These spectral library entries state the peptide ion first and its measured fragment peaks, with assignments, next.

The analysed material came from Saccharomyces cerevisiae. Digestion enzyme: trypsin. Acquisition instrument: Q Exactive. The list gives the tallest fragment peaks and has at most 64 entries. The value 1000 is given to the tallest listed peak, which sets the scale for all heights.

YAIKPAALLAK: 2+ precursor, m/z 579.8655
84.04[46]
84.08[213] immonium K-NH3
86.10[1000] immonium L/I
95.88[31]
101.07[45]
102.05[29]
110.07[50]
120.08[220]
129.10[611] y1-H2O+
130.09[98] y1-NH3+
136.07[189] immonium Y
143.12[29]
147.11[148] y1+
169.13[99]
175.12[40]
185.13[45] internal AI
187.14[443]
197.13[41]
207.11[118] a2+
215.14[146]
217.14[51]
218.15[56] y2+
235.11[230] b2+
240.13[61] internal PAA
242.18[47] internal IK
243.13[30]
245.13[54]
247.11[40]
272.16[32]
290.11[30]
310.21[147]
345.21[136]
353.22[62] internal PAAL
406.27[31] y8++
466.30[44] internal PAALL
539.25[48]
683.45[442] y7+
689.35[44]
737.39[43]
738.38[34]
763.37[43]
765.34[47]
766.35[112]
811.53[125] y8+
828.50[36] b8+
913.42[45]
943.51[182]
Probability correct: 99%

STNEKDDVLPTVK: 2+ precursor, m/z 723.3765
103.97[68]
129.10[591] y1-H2O+
130.06[126]
130.09[223] y1-NH3+
143.08[83]
147.11[321] y1+
161.09[72] a2+
181.10[92] internal PT-H2O
189.09[93] b2+
199.11[83] internal PT
240.13[81]
244.09[81] internal NE
246.18[388] y2+
280.16[121]
347.23[114] y3+
421.17[73]
426.27[115] y4-H2O+
432.17[77] b4+
444.28[1000] y4+
675.29[101] b6+
714.37[120] precursor-H2O++
886.48[341] y8+
889.39[105] b8+
1002.47[247] b9+
1014.57[99]
Probability correct: 99%